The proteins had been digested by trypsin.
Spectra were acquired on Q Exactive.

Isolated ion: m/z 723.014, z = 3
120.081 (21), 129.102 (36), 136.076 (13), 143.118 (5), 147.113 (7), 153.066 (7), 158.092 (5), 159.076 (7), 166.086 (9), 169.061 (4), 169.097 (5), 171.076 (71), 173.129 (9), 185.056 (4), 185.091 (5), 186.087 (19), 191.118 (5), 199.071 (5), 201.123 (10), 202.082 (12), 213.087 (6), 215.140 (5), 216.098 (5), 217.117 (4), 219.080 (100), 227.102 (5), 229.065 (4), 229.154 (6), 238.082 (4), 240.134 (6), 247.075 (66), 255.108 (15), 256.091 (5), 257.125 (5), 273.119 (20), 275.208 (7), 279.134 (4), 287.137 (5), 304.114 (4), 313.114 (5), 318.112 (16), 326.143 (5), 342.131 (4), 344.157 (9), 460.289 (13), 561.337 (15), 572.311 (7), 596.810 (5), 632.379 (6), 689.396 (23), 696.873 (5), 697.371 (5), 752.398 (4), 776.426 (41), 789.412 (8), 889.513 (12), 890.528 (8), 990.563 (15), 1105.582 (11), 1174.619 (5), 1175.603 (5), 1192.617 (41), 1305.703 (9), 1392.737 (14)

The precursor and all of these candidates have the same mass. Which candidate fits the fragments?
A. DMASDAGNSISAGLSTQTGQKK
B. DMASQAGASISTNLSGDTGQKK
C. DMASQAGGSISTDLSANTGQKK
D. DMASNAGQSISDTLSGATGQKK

D, peptide DMASNAGQSISDTLSGATGQKK. Matching b and y ions: 8 for A, 6 for B, 6 for C and 18 for D.

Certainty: 99%
Marked peaks:
219.08,a(2)
247.08,b(2)
776.43,y(8)
1192.62,y(12)
129.10,y(1)-18
689.40,y(7)
273.12,internal-ASN
186.09,internal-NA
318.11,b(3)
990.56,y(10)
255.11,internal-ASN-18
561.34,y(5)
1392.74,y(14)
460.29,y(4)
202.08,internal-SN
889.51,y(9)
1105.58,y(11)
201.12,internal-SI
344.16,internal-ASNA
173.13,internal-SI-28
1305.70,y(13)
789.41,y(16)^2
275.21,y(2)
147.11,y(1)
159.08,internal-AS
632.38,y(6)
1175.60,y(12)-17
1174.62,y(12)-18
697.37,y(14)^2 13C
257.13,internal-AGQ
596.81,y(12)^2
287.14,internal-TGQ
696.87,y(14)^2
215.14,internal-TL
158.09,internal-NA-28
216.10,internal-QS
304.11,internal-SDT
229.07,b(2)-18